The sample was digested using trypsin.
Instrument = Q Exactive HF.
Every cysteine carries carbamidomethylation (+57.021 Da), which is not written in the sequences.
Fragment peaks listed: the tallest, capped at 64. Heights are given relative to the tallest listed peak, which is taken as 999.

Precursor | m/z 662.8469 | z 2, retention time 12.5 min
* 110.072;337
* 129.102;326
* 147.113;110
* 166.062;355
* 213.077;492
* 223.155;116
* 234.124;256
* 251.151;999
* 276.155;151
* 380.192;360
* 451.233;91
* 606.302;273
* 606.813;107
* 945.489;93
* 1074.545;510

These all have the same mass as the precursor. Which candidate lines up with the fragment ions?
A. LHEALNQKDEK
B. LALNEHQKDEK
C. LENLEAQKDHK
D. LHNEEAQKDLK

Option: A; peptide: LHEALNQKDEK. Count of matched b and y ions: 8 for A, 3 for B, 2 for C and 4 for D.

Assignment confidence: near certain, 99%
Matched peaks: 147.113 y(1), 276.155 y(2), 945.489 y(8), 1074.545 y(9), 606.302 y(10)++, 251.151 b(2), 380.192 b(3), 451.233 b(4), 129.102 y(1)-H2O, 223.155 a(2), 110.072 H immonium